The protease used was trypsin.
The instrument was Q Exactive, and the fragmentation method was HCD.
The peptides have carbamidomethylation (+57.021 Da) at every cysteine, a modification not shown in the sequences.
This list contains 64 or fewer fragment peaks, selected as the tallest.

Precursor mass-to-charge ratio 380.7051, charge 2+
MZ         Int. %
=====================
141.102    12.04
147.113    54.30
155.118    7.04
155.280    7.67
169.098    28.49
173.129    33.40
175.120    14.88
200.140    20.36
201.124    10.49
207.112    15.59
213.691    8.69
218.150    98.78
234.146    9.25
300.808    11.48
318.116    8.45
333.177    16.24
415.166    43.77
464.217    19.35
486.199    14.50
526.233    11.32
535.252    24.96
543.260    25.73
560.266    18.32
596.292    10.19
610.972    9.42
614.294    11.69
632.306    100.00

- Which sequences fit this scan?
  KPAMDAK
Probability: 0.99

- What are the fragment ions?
  y6 (632.306), y2 (218.150), y1 (147.113), PAMD internal (415.166), PA internal (169.098), b5 (543.260), y5 (535.252), y2-H2O (200.140), y4 (464.217), y3 (333.177), PAMDA internal (486.199), PA-CO internal (141.102), b6 (614.294), b5-NH3 (526.233), y2-NH3 (201.124), b6-H2O (596.292)

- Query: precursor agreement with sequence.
  Calculated m/z 380.7047 implies an error of +1.0 ppm.

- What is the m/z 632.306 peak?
  m/z 632.306 represents y6, namely the last 6 residues (PAMDAK), charge 1+.